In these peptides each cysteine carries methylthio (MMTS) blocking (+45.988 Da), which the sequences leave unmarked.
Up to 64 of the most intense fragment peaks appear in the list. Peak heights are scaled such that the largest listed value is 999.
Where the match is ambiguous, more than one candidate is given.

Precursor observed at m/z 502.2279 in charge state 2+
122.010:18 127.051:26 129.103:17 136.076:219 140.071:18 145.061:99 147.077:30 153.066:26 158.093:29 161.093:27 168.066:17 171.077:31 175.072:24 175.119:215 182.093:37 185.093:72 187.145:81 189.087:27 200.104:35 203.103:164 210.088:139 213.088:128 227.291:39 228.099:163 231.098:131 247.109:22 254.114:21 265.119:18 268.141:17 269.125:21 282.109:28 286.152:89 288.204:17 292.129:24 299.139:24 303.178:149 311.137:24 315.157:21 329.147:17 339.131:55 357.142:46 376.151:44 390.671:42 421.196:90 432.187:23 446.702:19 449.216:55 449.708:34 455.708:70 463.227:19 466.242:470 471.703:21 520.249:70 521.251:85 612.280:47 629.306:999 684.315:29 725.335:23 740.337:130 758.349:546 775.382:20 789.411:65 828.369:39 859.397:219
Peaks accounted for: 127.051 [b2-H2O], 136.076 [imm Y], 145.061 [b2], 158.093 [y1-NH3], 161.093 [internal ST-CO], 171.077 [internal ST-H2O], 175.119 [y1], 189.087 [internal ST], 203.103 [internal TE-CO], 213.088 [internal TE-H2O], 228.099 [b3-H2O], 231.098 [internal TE], 286.152 [y2-NH3], 292.129 [internal YQ], 303.178 [y2], 315.157 [y4²⁺], 357.142 [b4-H2O], 421.196 [y6-H2O²⁺], 449.216 [y3-NH3], 466.242 [y3], 612.280 [y4-NH3], 629.306 [y4], 740.337 [y5-H2O], 758.349 [y5], 859.397 [y6]
Assignment: GSTEYYQR 99%
Theoretical neutral mass: 1002.4407 Da; Error: +0.6 ppm; Explained intensity: 74%; Cleavages seen: 6 of 7; Measured neutral mass: 1002.441 Da; Residues whose order the peaks leave open: G1-S2

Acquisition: Sample origin: Arabidopsis thaliana. The sample: strain: Col-0; material: seedlings, 7-day-old; extract: streptavidin pull-down of biotinylated proteins, on-bead trypsin digest. enzyme=trypsin. Which instrument and fragmentation? Orbitrap Exploris 480 and HCD.